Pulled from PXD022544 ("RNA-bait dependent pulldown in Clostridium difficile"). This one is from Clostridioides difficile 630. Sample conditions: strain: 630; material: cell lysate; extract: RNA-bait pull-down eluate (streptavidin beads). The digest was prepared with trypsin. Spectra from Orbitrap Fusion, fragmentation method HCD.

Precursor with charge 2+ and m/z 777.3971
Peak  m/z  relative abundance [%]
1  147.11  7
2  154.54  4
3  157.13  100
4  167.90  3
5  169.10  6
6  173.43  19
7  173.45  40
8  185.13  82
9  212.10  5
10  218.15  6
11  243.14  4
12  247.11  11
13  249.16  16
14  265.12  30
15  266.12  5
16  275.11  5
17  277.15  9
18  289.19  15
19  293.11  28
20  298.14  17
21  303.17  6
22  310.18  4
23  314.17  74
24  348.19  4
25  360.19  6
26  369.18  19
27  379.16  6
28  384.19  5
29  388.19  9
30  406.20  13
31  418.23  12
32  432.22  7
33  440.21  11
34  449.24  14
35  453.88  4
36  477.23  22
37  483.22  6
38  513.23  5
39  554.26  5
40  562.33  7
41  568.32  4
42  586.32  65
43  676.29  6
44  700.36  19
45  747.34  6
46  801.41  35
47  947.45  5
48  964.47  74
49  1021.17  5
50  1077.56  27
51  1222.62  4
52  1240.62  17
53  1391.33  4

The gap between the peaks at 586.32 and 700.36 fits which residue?
For a gap of 114.04, the match is asparagine (N), with residue mass 114.04.

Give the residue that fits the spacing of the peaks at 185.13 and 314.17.
Between the peaks lies a gap of 129.04, matching glutamate (E), for which the residue mass is 129.04.

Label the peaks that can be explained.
[(157.13, "a(2)"), (185.13, "b(2)"), (964.47, "y(9)"), (314.17, "b(3)"), (586.32, "y(6)"), (801.41, "y(8)"), (265.12, "int YT"), (293.11, "int EY"), (1077.56, "y(10)"), (477.23, "b(4)"), (700.36, "y(7)"), (369.18, "int PAEA"), (298.14, "int PAE"), (1240.62, "y(11)"), (249.16, "int YI-CO"), (289.19, "y(3)"), (449.24, "a(4)"), (406.20, "int IEY"), (418.23, "y(4)"), (247.11, "int YT-H2O"), (440.21, "int YIY"), (277.15, "int YI"), (388.19, "int IEY-H2O"), (147.11, "y(1)"), (379.16, "int YTN"), (169.10, "int PA"), (218.15, "y(2)"), (947.45, "y(9)-NH3"), (384.19, "int TNPA"), (212.10, "int NP"), (243.14, "int IE"), (1222.62, "y(11)-H2O")]

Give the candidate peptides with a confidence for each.
  AIEYIYTNPAEAAK, 99%

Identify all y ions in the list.
y1, y2, y3, y4, y6, y7, y8, y9, y10 and y11.

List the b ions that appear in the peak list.
b2, b3 and b4.

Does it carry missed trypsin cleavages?
No, none.

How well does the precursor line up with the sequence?
Calculation gives m/z 777.3959, hence an error of +1.5 ppm.